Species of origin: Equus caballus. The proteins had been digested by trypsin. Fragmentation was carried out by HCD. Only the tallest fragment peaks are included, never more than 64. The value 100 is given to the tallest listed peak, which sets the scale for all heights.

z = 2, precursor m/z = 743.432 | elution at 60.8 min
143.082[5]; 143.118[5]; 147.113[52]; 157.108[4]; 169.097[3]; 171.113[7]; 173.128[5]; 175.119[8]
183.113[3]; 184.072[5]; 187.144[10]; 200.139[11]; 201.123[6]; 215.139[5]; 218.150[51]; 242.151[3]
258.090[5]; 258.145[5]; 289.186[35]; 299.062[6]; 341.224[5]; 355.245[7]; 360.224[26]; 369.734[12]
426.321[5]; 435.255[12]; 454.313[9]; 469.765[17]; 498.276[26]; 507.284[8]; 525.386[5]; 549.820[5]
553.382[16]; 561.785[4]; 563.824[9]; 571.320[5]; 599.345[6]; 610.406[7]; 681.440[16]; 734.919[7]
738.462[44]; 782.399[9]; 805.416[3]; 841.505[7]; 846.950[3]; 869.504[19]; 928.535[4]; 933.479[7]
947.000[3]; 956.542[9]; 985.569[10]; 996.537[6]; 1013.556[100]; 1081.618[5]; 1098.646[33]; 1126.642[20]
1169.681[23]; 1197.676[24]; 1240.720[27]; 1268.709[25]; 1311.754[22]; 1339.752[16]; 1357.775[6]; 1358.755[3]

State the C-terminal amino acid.
Residue: lysine (K).

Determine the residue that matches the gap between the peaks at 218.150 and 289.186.
Delta = 71.036; match: alanine (A) (residue mass 71.037).

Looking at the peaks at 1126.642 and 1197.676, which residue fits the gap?
The gap is 71.034, which matches alanine (A), residue mass 71.037.

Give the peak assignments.
147.113 [y1+ +K]; 218.150 [y2+ +A]; 289.186 [y3+ +A]; 360.224 [y4+ +A]; 805.416 [y9+]; 933.479 [y11+ +GA]; 355.245 [b3+ +RVV]; 454.313 [b4+ +V]; 553.382 [b5+ +V]; 610.406 [b6+ +G]; 681.440 [b7+ +A]; 738.462 [b8+ +G]; 369.734 [b8++]; 869.504 [b9+ +M]; 435.255 [b9++]; 956.542 [b10+ +S]; 1013.556 [b11+ +G]; 507.284 [b11++]; 1126.642 [b12+ +L]; 563.824 [b12++]; 1197.676 [b13+ +A]; 599.345 [b13++]; 1268.709 [b14+ +A]; 1339.752 [b15+ +A]; 200.139 [y2-H2O+]; 201.123 [y2-NH3+]; 1311.754 [y15-H2O+]; 469.765 [b10-H2O++]; 996.537 [b11-NH3+]; 498.276 [b11-H2O++]; 426.321 [a4+]; 525.386 [a5+]; 841.505 [a9+]; 928.535 [a10+]; 1098.646 [a12+]; 1169.681 [a13+]; 1240.720 [a14+]; 734.919 [parent-NH3++]; 143.082 [internal AA]; 143.118 [internal GL-CO]; 171.113 [internal GL]; 242.151 [internal GLA]; 258.145 [internal SGL]

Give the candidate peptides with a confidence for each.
{"RVVVVGAGMSGLAAAK": "confident, 99%"}

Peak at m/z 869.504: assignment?
m/z 869.504: b9+, the first 9 residues (RVVVVGAGM), charge 1+.